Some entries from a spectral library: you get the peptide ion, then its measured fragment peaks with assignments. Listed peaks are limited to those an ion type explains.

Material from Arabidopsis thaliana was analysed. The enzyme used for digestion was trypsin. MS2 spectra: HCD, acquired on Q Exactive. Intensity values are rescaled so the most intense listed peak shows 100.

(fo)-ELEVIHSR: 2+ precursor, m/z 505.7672
175.118 19 y1
201.121 4 int. EV-CO
229.117 4 int. EV
243.133 27 a2
251.148 4 int. IH
253.116 6 b2-H2O
256.650 10 y4^2+
262.150 22 y2
271.128 64 b2
306.185 15 y5^2+
361.701 14 y6-H2O^2+
370.705 8 y6^2+
381.198 4 y3-H2O
382.162 5 b3-H2O
399.209 63 y3
400.168 61 b3
427.246 5 y7^2+
494.284 3 y4-H2O
495.266 4 y4-NH3
496.759 7 parent-H2O^2+
499.240 16 b4
512.292 100 y4
611.360 82 y5
722.388 10 y6-H2O
723.381 6 y6-NH3
740.402 57 y6
Estimated confidence: probable

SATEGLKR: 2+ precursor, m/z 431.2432
131.081 82 a2
141.065 3 b2-H2O
145.096 3 int. AT-CO
155.081 4 int. AT-H2O
158.092 6 y1-NH3
159.076 43 b2
173.092 6 int. AT
175.119 34 y1
203.103 14 int. TE-CO
213.087 7 int. TE-H2O
231.097 12 int. TE
237.163 9 y4^2+
242.113 12 b3-H2O
260.124 14 b3
292.680 8 y5-H2O^2+
301.684 7 y5^2+
303.213 9 y2
343.203 24 y6-H2O^2+
352.208 74 y6^2+
371.155 5 b4-H2O
378.723 14 y7-H2O^2+
387.725 22 y7^2+
416.297 8 y3
422.237 35 parent-H2O^2+
473.319 82 y4
584.350 6 y5-H2O
602.361 59 y5
685.397 5 y6-H2O
686.382 5 y6-NH3
703.409 100 y6
Estimated confidence: secure